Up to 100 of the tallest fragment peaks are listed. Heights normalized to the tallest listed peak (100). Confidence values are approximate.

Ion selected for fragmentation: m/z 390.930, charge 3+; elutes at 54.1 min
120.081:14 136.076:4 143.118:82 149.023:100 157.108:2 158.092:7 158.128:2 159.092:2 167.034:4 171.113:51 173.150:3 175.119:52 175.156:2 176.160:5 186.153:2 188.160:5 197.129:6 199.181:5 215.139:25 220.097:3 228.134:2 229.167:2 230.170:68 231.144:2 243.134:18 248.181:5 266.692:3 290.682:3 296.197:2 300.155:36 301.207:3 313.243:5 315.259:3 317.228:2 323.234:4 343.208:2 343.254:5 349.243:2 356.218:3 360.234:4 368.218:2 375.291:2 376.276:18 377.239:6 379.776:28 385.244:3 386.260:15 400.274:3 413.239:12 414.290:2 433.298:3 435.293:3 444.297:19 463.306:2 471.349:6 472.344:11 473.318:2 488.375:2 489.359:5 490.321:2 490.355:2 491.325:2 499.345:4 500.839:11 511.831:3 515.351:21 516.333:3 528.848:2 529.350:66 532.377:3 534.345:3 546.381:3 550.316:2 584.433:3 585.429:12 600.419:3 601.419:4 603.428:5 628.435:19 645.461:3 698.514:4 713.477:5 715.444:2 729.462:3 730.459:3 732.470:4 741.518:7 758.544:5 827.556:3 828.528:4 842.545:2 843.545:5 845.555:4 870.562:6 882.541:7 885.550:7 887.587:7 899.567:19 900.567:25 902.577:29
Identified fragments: 143.12: a2 | 157.11: y1-H2O | 158.09: y1-NH3 | 171.11: b2 | 175.12: y1 | 215.14: IE-CO internal | 230.17: tag ion | 243.13: IE internal | 266.69: y2^2 | 300.16: GIE internal | 323.23: y3^2 | 356.22: IEI internal | 379.78: y4^2 | 385.24: a4 | 413.24: b4 | 435.29: y5-H2O^2 | 444.30: y5^2 | 471.35: IK(tmt) internal | 490.32: b7-NH3^2 | 500.84: y6^2 | 515.35: y2-NH3 | 529.35: y7^2 | 532.38: y2 | 584.43: IIK(tmt) internal | 628.44: y3-NH3 | 645.46: y3 | 713.48: EIIK(tmt) internal | 741.52: y4-NH3 | 758.54: y4 | 870.56: y5-NH3 | 887.59: y5
Peptide: IGIEIIK(tmt)R, 0.99
Mods: a TMT 6/10/11-plex tag on K7
Bonds covered: 7 of 7
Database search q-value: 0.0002
Taxon: Mus musculus
Order taken from the database: none

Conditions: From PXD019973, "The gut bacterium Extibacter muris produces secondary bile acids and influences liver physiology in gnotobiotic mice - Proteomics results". The sample is from Mus musculus. Proteins were proteolysed with trypsin. Run on Q Exactive HF.